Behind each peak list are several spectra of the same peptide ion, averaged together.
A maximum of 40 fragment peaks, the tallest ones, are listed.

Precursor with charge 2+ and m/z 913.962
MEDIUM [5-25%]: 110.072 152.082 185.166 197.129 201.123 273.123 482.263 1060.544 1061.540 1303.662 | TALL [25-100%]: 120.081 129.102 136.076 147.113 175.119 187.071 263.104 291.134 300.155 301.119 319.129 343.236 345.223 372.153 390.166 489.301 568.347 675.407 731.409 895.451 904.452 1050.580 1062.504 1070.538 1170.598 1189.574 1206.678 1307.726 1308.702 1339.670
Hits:
1. (+43.01)-EFAETGVDFISVGALTK 0.90
Modified residues: carbamylation on the N-terminus
Formula: C82H127N19O28
Calculated mass: 1825.9098 Da
Backbone bonds with an ion: 6 of 16
Protein match: Nicotinate-nucleotide pyrophosphorylase [carboxylating] (nadC, P30011)
Position in protein: 269-285
Protein's organism: Escherichia coli
Ions assigned: imm. F 120.081, y1-H2O 129.102, y1 147.113, y3-H2O 343.236, y5 489.301, y7 675.407, y10 1050.580, y12 1206.678, y13 1307.726

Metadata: Organism of origin: Escherichia coli. Fragmentation was carried out by HCD.